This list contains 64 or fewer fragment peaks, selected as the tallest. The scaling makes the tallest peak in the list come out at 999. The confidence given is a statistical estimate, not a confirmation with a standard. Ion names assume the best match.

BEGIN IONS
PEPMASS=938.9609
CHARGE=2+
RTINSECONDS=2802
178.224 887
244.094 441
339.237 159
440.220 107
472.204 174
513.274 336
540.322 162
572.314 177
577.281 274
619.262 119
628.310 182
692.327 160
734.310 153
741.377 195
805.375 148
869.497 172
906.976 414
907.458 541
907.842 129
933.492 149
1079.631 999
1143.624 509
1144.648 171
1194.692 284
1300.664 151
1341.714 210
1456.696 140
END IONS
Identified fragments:
| m/z | ion |
|---|---|
| 244.094 | b3 |
| 472.204 | b5 |
| 572.314 | y10 2+ |
| 577.281 | y5 |
| 619.262 | b6 |
| 628.310 | y6-CH4SO |
| 734.310 | b7 |
| 805.375 | y7 |
| 933.492 | y8 |
| 1079.631 | y10-CH4SO |
| 1143.624 | y10 |
| 1300.664 | b12 |
| 1341.714 | y12-CH4SO |
Potential peptides:
1. AGDLDFDPLKLDSPAM[+15.9949]R (0.90)
Modified residues: oxidation on M16
Formula: C81H129N21O28S
Theoretical neutral mass: 1875.9037 Da
Error: +1.9 ppm
Explained intensity: 49%
Cleavages seen: 7 of 16
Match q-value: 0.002
Protein match: Uncharacterized protein (I4F81_008238, A0ACC3C6D4)
Measured neutral mass: 1875.907 Da

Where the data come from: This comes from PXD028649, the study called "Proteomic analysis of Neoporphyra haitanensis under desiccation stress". Organism: Pyropia haitanensis. Recorded for this sample: material: thalli; treatment: hydrated (control). Proteolysis was carried out with trypsin. Peptides were fragmented with HCD and the spectra were recorded on Orbitrap Fusion Lumos.